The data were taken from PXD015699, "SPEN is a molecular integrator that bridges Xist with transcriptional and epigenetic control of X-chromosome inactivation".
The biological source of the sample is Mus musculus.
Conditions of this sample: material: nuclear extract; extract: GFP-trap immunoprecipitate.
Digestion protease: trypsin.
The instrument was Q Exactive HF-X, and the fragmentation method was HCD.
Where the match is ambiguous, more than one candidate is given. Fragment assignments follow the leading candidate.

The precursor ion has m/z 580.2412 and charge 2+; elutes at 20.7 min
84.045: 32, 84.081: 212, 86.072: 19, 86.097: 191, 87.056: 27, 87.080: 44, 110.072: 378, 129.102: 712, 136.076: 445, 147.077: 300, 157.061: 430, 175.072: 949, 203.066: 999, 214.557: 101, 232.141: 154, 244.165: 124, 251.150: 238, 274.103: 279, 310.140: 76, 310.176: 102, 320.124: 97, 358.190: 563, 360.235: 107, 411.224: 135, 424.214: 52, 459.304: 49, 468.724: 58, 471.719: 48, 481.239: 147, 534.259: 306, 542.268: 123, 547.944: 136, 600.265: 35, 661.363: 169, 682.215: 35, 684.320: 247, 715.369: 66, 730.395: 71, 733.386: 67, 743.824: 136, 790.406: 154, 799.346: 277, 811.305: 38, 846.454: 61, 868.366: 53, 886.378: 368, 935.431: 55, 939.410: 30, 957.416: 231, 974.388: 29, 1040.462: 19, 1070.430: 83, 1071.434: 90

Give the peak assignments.
84.081 is K-NH3 immonium, 129.102 is y(1)-H2O, 136.076 is Y immonium, 175.072 is a(2), 203.066 is b(2), 274.103 is b(3), 310.176 is y(2), 411.224 is y(3), 684.320 is y(6), 799.346 is y(7), 868.366 is y(8)-H2O, 886.378 is y(8), 939.410 is y(9)-H2O, 957.416 is y(9)

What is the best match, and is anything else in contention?
SDASDSADTYK, confident, 99%

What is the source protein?
Chromatin remodeling regulator CECR2 (Cecr2, E9Q2Z1), residues 996 to 1006.